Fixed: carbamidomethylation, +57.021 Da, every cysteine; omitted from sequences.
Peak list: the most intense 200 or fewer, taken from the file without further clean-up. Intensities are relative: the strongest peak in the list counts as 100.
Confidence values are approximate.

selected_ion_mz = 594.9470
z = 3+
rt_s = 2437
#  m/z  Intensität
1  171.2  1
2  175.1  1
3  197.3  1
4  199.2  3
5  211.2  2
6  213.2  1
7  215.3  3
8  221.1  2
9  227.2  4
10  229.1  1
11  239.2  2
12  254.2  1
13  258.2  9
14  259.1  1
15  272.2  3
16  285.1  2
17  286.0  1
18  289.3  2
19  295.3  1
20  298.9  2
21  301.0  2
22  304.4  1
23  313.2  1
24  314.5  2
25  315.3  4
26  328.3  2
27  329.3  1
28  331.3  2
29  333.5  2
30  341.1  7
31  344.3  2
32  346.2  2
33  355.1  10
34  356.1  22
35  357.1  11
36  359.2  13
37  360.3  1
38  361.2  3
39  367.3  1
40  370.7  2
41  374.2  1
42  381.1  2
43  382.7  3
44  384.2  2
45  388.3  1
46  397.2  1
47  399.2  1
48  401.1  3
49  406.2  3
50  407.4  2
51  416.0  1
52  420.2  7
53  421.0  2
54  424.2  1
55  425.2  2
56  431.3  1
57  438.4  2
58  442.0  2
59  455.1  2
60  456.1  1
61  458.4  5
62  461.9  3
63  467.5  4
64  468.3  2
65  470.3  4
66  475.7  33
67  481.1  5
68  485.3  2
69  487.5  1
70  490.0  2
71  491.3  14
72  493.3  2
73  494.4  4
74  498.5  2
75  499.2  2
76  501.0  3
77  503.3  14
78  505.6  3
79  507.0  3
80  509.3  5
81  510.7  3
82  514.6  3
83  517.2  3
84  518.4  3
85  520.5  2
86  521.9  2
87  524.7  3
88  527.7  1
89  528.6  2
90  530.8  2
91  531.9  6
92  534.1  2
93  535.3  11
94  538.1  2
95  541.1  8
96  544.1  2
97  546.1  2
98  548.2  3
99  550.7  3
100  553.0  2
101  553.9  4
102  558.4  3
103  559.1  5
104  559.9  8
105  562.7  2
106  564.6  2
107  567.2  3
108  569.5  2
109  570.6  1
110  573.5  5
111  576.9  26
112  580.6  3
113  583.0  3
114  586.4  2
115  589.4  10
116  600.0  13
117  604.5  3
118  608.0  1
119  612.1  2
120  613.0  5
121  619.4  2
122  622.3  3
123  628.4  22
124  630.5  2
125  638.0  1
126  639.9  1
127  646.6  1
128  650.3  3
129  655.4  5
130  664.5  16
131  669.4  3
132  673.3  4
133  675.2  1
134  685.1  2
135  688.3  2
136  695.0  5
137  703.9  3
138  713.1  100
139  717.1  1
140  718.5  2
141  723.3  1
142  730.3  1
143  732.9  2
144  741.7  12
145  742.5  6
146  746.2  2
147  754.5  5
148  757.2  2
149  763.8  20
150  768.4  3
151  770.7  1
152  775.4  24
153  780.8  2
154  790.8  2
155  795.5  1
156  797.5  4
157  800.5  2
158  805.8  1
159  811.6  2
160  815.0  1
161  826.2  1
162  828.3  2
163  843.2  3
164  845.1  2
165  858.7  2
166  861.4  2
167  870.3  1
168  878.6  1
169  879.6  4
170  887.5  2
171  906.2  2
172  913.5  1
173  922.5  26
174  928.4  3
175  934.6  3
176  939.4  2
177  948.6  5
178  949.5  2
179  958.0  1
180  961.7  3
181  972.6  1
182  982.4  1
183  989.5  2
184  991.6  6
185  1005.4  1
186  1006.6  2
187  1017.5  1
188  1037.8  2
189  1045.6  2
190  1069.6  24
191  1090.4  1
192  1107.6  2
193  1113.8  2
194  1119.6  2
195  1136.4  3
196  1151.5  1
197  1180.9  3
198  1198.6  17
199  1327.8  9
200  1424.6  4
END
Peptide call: SGLTPEEFFFHAMGGR
P(correct): 99%
Molecular formula: C81H115N21O23S; Mass error: -0.2 ppm; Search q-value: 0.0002; Precursor neutral mass: 1781.819 Da; Residues the ladder does not order: S1-L3, A12-M13, G14-R16
What each peak is: b3 (258.2), y3-NH3 (272.2), y3 (289.3), b4 (359.2), b4 M+1 (360.3), y8^2 (461.9), y12^3 (475.7), y5 (491.3), y9^2 (535.3), precursor-H2O^3 (589.4), y10^2 (600.0), y6 (628.4), y11^2 (664.5), y12^2 (713.1), y13^2 (763.8), y7 (775.4), b8 (861.4), y8 (922.5), y9 (1069.6), y10 (1198.6), y11 (1327.8)

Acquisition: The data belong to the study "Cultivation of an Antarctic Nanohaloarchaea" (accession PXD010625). The proteins were cleaved with trypsin. The experiment used Orbitrap Fusion Lumos as its mass spectrometer. Fragment m/z values are accurate only to about 0.5.